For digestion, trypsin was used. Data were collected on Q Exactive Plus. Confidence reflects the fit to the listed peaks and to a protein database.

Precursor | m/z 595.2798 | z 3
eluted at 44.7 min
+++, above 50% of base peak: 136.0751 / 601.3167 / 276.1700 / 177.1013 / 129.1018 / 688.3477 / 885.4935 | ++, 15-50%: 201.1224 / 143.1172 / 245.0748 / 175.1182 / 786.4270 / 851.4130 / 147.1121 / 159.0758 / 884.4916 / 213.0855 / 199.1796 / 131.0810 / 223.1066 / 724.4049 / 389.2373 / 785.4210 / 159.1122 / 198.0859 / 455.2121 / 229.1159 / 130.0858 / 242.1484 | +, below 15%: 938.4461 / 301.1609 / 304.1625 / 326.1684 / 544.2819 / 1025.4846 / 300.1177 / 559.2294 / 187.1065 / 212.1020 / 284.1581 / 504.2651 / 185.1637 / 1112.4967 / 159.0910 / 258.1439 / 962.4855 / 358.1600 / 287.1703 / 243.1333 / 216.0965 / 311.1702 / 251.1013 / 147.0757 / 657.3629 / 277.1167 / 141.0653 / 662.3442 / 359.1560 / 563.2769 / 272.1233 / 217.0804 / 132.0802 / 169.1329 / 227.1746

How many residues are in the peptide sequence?
Number of residues: 17.

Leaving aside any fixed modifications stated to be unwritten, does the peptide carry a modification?
No, none.

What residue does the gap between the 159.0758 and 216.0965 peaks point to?
Spacing 57.0207 -> glycine (G), residue mass 57.0215.

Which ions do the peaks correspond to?
129.10: y1-H2O; 130.09: y1-NH3; 131.08: a2; 136.08: immonium Y; 141.07: b2-H2O; 147.11: y1; 159.08: b2; 198.09: b3-H2O; 216.10: b3; 258.14: y2-H2O; 272.12: internal GVD; 300.12: internal SPD; 301.16: y5++; 326.17: internal PDL; 358.16: internal DEL; 359.16: internal SGVD; 389.24: y3; 455.21: internal PDLE; 504.27: y4; 559.23: b6; 601.32: y5; 688.35: y6; 851.41: y7; 938.45: y8; 1025.48: y9; 1112.50: y10

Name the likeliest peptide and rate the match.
{"ASGVDELSSSYSPDLEK": 0.99}

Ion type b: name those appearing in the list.
b2, b3 and b6.

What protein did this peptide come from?
NAD(P)-binding domain-containing protein (PTTT1_LOCUS31397, A0A8J9SAC1), residues 303 to 319.